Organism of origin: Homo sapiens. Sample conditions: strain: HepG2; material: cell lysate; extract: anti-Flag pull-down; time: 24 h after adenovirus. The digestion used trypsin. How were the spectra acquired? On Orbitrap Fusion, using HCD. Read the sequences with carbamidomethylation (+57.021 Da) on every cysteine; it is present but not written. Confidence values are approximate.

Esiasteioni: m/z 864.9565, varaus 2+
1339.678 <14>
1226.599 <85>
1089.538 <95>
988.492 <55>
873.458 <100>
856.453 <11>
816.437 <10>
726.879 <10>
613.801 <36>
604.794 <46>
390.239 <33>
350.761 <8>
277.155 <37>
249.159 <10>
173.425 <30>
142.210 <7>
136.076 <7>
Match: YLLLHTDGPLASSWR
How sure: confident
Precursor mass error: -0.6 ppm; Organism: Homo sapiens; Order not fixed by the main ion series: Y1-L2, P9-R15
Marked peaks:
- 816.437: y7
- 873.458: y8
- 988.492: y9
- 1089.538: y10
- 1226.599: y11
- 613.801: y11++
- 1339.678: y12
- 726.879: y13++
- 277.155: b2
- 390.239: b3
- 856.453: b7
- 604.794: y11-H2O++
- 249.159: a2
- 136.076: Y immonium